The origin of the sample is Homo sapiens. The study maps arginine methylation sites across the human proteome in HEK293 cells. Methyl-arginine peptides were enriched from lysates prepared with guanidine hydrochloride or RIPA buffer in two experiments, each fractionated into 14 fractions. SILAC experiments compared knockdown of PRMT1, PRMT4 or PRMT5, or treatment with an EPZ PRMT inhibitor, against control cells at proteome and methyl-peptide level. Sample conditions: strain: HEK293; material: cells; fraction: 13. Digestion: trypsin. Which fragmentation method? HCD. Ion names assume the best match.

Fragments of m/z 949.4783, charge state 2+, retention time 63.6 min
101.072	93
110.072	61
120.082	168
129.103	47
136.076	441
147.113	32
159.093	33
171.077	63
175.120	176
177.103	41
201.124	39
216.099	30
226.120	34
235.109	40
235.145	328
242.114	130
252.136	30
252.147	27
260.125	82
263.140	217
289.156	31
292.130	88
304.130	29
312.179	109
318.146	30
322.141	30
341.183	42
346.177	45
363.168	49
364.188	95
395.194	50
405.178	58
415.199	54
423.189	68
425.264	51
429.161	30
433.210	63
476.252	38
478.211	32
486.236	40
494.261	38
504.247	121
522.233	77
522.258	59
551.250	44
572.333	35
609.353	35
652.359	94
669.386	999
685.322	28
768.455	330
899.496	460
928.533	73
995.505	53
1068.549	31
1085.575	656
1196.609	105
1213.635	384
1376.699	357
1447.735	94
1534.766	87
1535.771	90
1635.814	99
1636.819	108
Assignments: 175.12 (y1+ +R), 312.18 (y2+ +H), 425.26 (y3+ +L), 572.33 (y4+ +F), 669.39 (y5+ +P), 768.46 (y6+ +V), 899.50 (y7+ +M), 1085.58 (y8+ +W), 1213.64 (y9+ +Q), 1376.70 (y10+ +Y), 1447.74 (y11+ +A), 1534.77 (y12+ +S), 1635.81 (y13+ +T), 263.14 (b2+ +YV), 364.19 (b3+ +T), 522.26 (b5+ +SA), 685.32 (b6+ +Y), 652.36 (y5-NH3+), 1068.55 (y8-NH3+), 1196.61 (y9-NH3+), 346.18 (b3-H2O+), 433.21 (b4-H2O+), 504.25 (b5-H2O+), 235.15 (a2+), 494.26 (a5+), 201.12 (VT internal), 235.11 (AY internal), 242.11 (TSA-H2O internal), 260.13 (TSA internal), 292.13 (YQ internal), 304.13 (SAY-H2O internal), 322.14 (SAY internal), 363.17 (AYQ internal), 423.19 (TSAY internal), 478.21 (YQW internal), 101.07 (Imm-Q), 110.07 (Imm-H), 120.08 (Imm-F), 136.08 (Imm-Y), 159.09 (Imm-W), 1535.77 (y12+ M+1), 1636.82 (y13+ M+1)
Candidate: YVTSAYQWMVPFLHR - confident, 99%
Modified residues: none
Elemental formula: C91H128N22O21S
Theoretical neutral mass: 1896.9345 Da
Protein match: NBAS subunit of NRZ tethering complex (NBAS, A2RRP1)
Residues the ladder does not order: Y1-V2